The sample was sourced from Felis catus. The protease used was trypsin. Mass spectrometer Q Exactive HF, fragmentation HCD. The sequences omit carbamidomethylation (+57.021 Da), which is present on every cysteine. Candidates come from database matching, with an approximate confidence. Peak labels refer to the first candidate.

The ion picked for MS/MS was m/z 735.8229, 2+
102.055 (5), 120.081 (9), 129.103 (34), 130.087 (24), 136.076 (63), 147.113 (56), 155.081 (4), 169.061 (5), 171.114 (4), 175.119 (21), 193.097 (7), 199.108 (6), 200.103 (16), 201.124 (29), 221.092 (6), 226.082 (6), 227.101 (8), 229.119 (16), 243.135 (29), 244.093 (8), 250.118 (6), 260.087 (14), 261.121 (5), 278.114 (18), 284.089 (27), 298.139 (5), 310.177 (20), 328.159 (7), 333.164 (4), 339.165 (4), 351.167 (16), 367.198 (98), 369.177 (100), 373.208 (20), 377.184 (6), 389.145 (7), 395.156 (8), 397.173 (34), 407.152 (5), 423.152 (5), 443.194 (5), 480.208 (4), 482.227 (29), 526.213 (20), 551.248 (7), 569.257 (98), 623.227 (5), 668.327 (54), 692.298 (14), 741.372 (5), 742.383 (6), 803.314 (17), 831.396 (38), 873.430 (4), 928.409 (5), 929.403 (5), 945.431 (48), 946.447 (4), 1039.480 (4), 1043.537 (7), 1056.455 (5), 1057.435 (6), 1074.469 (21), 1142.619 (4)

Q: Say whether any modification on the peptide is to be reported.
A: Yes. Mods: cyclisation to pyroglutamate on the N-terminus.

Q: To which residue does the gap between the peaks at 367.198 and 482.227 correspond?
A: They sit 115.029 apart, and that matches aspartate (D) (residue mass 115.027).

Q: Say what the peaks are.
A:
102.055 → immonium E
129.103 → y1-H2O
130.087 → y1-NH3
136.076 → immonium Y
147.113 → y1
169.061 → b2
193.097 → int(GY-CO)
201.124 → int(DL-CO)
221.092 → int(GY)
226.082 → int(EN-H2O)
229.119 → int(DL)
243.135 → int(LE)
244.093 → int(EN)
250.118 → int(NY-CO)
260.087 → int(SDG)
278.114 → int(NY)
284.089 → b3
310.177 → y2
367.198 → y3
369.177 → a4
377.184 → int(NYV)
397.173 → b4
423.152 → int(SDGY)
482.227 → y4
526.213 → b5
551.248 → y5-H2O
569.257 → y5
623.227 → b6-NH3
668.327 → y6
803.314 → b7
831.396 → y7
928.409 → y8-NH3
945.431 → y8
1056.455 → y9-H2O
1074.469 → y9

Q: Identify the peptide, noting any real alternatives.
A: [Gln->pyro-Glu]-QGDLENYVSDGYK (0.99)

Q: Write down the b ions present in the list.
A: b2, b3, b4, b5 and b7.